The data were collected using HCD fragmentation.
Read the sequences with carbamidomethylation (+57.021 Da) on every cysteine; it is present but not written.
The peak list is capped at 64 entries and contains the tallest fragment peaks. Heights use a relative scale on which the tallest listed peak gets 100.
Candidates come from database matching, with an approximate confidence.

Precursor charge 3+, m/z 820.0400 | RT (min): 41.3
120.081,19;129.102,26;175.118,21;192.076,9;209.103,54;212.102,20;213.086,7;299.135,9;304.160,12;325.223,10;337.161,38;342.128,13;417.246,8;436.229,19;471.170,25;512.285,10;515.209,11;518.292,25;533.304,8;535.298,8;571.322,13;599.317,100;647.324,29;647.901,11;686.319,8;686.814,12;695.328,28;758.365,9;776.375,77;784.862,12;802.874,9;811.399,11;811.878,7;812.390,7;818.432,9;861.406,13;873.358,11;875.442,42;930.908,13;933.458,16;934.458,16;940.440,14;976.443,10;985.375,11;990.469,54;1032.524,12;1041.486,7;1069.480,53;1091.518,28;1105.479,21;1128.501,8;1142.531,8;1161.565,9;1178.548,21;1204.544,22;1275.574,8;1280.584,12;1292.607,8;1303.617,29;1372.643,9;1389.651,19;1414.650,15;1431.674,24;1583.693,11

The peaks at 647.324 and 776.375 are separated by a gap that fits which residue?
The gap is 129.051, which matches glutamate (E), residue mass 129.043.

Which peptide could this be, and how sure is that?
(pyro)-QYKPVPDEEPNSTDVEETLER 90%

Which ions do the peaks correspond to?
175.12 y1
304.16 y2
417.25 y3
518.29 y4
647.32 y5
776.38 y6
875.44 y7
990.47 y8
1091.52 y9
1178.55 y10
1292.61 y11
1389.65 y12
695.33 y12++
599.32 b5
811.40 b7
940.44 b8
1069.48 b9
1280.58 b11
1583.69 b14
758.37 y6-H2O
1275.57 y11-NH3
686.32 y12-H2O++
686.81 y12-NH3++
873.36 y15-NH3++
571.32 a5
1041.49 a9
212.10 int(PN)
213.09 int(PD)
299.14 int(PNS)
325.22 int(KPV)
342.13 int(PDE)
471.17 int(PDEE)
515.21 int(PNSTD)

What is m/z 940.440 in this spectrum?
m/z 940.440 is due to b8, that is, the first 8 residues (QYKPVPDE), charge 1+.

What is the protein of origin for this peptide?
Tropomodulin-1 (TMOD1, P28289), residues 169 to 189.